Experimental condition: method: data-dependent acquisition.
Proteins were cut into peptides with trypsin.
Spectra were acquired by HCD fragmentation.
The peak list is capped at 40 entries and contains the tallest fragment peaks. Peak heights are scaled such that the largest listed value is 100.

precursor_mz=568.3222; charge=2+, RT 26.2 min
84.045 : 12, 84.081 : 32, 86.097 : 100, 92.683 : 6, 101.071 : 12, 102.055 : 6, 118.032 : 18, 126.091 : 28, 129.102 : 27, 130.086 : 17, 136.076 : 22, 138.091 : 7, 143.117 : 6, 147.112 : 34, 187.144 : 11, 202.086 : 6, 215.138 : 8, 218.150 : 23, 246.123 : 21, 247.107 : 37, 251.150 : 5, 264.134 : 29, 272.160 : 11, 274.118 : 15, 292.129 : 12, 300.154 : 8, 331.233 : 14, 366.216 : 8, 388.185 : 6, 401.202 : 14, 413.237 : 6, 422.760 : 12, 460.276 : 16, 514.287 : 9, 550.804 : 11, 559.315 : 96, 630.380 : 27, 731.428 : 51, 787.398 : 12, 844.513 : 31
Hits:
1. QYLTK[+42.0106]ELAK | fairly confident
Modified residues: acetylation on K5 | Chemical formula: C52H86N12O16 | Bond coverage: 7 of 8 | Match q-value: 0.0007 | Precursor neutral mass: 1134.630 Da
Assigned peaks:
147.112 y1
218.150 y2
331.233 y3
460.276 y4
630.380 y5
731.428 y6
366.216 y6^2+
844.513 y7
422.760 y7^2+
292.129 b2
129.102 y1-H2O
130.086 y1-NH3
274.118 b2-H2O
388.185 b3-NH3
787.398 b6-H2O
101.071 a1
264.134 a2
559.315 parent-H2O^2+
187.144 int. LT-CO
215.138 int. LT
272.160 int. TK[+42.0106]
300.154 int. K[+42.0106]E
401.202 int. TK[+42.0106]E
413.237 int. K[+42.0106]EL
514.287 int. LTK[+42.0106]E
84.045 imm E-H2O
84.081 imm K-NH3
86.097 imm L/I
102.055 imm E
126.091 imm K(ac)-NH3
136.076 imm Y
143.117 imm K(ac)